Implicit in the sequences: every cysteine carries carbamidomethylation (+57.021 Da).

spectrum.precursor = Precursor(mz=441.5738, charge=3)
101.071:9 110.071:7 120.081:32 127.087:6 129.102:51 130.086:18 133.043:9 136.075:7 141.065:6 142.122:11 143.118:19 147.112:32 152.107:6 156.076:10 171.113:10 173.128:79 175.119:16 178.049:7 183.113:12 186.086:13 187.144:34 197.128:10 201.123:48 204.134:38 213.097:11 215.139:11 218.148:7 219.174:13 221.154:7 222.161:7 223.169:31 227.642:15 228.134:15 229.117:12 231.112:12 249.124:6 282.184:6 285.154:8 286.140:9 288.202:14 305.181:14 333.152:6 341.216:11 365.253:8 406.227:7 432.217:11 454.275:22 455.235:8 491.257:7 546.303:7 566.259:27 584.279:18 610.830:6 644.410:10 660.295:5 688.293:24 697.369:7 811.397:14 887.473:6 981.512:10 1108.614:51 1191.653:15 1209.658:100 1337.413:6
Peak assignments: y_1 (147.112); y_4 (455.235); y_5 (584.279); y_6 (697.369); y_7 (811.397); y_9 (981.512); y_9^2 (491.257); b_2 (229.117); y_1-H2O (129.102); y_1-NH3 (130.086); y_5-H2O (566.259); a_2 (201.123); H immonium (110.071)
Best hit: LDIGLNIEGNHK (60%); LDIGINIEGNHK (35%)
Mass alone cannot separate the I and L versions.

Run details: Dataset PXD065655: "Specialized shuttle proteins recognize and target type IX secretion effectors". organism=Flavobacterium johnsoniae. Sample details: strain: CJ1827 (streptomycin-resistant derivative of ATCC 17061); material: cell lysate; medium: Casitone Yeast Extract (CYE); extract: anti-GFP co-immunoprecipitation after DSSO cross-linking. Cleaved with trypsin. Instrument = Q Exactive Plus. Charge deconvolution was applied to those fragments whose charge was readable.